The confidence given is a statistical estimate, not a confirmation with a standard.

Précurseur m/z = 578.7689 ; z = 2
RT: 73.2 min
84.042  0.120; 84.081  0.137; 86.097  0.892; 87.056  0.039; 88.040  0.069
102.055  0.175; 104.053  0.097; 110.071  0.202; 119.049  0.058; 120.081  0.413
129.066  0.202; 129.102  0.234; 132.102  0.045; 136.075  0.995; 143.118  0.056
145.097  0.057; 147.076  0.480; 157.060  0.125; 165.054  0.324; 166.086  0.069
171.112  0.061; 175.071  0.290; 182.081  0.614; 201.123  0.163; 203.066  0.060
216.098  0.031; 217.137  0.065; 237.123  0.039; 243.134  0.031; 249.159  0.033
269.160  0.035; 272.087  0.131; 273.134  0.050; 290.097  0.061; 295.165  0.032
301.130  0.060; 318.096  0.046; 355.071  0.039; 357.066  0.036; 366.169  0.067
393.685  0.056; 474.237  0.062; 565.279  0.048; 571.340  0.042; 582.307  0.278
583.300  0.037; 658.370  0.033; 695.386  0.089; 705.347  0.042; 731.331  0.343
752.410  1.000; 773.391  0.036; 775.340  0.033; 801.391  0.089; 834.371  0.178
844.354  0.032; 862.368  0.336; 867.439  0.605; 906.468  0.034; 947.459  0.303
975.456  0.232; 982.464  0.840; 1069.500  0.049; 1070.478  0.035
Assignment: SSDDGIRMLY - 99%
Precursor error: +0.2 ppm | Intensity explained: 73% | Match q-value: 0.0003 | From protein: Beta-1-syntrophin (SNTB1, Q13884) | Position in protein: 489-498 | Measured neutral mass: 1155.523 Da
Identified fragments:
84.042  0.120 <?>; 84.081  0.137 <?>; 86.097  0.892 <imm. L/I>; 87.056  0.039 <?>; 88.040  0.069 <imm. D>
102.055  0.175 <?>; 104.053  0.097 <imm. M>; 110.071  0.202 <?>; 119.049  0.058 <?>; 120.081  0.413 <?>
129.066  0.202 <?>; 129.102  0.234 <?>; 132.102  0.045 <?>; 136.075  0.995 <imm. Y>; 143.118  0.056 <int(GI-CO)>
145.097  0.057 <?>; 147.076  0.480 <a2>; 157.060  0.125 <b2-H2O>; 165.054  0.324 <?>; 166.086  0.069 <?>
171.112  0.061 <int(GI)>; 175.071  0.290 <b2>; 182.081  0.614 <y1>; 201.123  0.163 <?>; 203.066  0.060 <int(SD)>
216.098  0.031 <?>; 217.137  0.065 <?>; 237.123  0.039 <?>; 243.134  0.031 <?>; 249.159  0.033 <?>
269.160  0.035 <?>; 272.087  0.131 <b3-H2O>; 273.134  0.050 <?>; 290.097  0.061 <b3>; 295.165  0.032 <y2>
301.130  0.060 <?>; 318.096  0.046 <int(SDD)>; 355.071  0.039 <?>; 357.066  0.036 <?>; 366.169  0.067 <b7++>
393.685  0.056 <?>; 474.237  0.062 <?>; 565.279  0.048 <y4-NH3>; 571.340  0.042 <?>; 582.307  0.278 <y4>
583.300  0.037 <?>; 658.370  0.033 <?>; 695.386  0.089 <y5>; 705.347  0.042 <?>; 731.331  0.343 <b7>
752.410  1.000 <y6>; 773.391  0.036 <?>; 775.340  0.033 <?>; 801.391  0.089 <?>; 834.371  0.178 <a8>
844.354  0.032 <b8-H2O>; 862.368  0.336 <b8>; 867.439  0.605 <y7>; 906.468  0.034 <?>; 947.459  0.303 <a9>
975.456  0.232 <b9>; 982.464  0.840 <y8>; 1069.500  0.049 <y9>; 1070.478  0.035 <?>

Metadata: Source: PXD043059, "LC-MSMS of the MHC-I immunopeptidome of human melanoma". Organism of origin: Homo sapiens. These are peptides measured without any protease digest. The instrument was orbitrap.